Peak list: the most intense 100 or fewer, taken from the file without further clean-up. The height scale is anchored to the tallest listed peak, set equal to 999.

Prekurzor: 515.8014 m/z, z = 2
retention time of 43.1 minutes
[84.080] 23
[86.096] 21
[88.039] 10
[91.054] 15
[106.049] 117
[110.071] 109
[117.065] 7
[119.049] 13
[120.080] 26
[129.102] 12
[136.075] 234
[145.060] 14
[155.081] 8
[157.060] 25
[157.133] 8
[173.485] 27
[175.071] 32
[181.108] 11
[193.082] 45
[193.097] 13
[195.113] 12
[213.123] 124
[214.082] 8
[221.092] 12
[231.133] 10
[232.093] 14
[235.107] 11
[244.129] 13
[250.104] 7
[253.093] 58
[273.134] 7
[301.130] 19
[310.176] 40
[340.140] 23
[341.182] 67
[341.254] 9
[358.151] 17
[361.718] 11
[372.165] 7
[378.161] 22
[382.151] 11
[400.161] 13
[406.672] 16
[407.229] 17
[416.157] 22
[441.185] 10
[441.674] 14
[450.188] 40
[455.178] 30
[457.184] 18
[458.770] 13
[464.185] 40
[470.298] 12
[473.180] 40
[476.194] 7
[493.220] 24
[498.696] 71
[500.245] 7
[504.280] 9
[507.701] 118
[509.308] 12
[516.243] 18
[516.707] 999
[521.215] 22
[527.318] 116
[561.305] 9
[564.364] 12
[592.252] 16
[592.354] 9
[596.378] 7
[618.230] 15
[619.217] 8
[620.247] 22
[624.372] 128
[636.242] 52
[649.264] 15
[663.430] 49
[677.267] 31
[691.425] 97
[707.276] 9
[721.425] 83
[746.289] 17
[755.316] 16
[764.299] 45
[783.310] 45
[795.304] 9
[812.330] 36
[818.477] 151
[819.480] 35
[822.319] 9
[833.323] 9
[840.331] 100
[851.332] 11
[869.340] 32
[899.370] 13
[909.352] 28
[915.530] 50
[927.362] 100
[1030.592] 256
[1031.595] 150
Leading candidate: KLVEGPPPPP
Certainty: 0.99
Formula: C49H79N11O13 | Precursor mass error: +2.3 ppm | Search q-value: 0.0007 | Source protein: Large ribosomal subunit protein uL22m (MRPL22, Q9NWU5) | Location: 171-180
Identified fragments: {"84.080": "imm K-NH3", "86.096": "imm L/I", "195.113": "y2-H2O", "213.123": "y2", "310.176": "y3", "341.254": "b3", "407.229": "y4", "470.298": "b4", "504.280": "y5", "509.308": "b5-H2O", "527.318": "b5", "561.305": "y6", "596.378": "a6", "624.372": "b6", "721.425": "b7", "818.477": "b8", "819.480": "b8 iso1", "915.530": "b9", "1030.592": "precursor", "1031.595": "precursor iso1"}

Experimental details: Sample organism: Homo sapiens. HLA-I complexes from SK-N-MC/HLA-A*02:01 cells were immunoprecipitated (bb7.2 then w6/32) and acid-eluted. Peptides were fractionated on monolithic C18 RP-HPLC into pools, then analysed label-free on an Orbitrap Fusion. The sample: run type: fraction series; strain: SK-N-MC expressing HLA-A*02:01; material: cells; health: Ewing sarcoma; treatment: untreated; extract: HLA class I peptides (bb7.2 immunoprecipitation); fraction: 3. Enzyme: none (no digestion step). What were the spectra measured on? Orbitrap Fusion.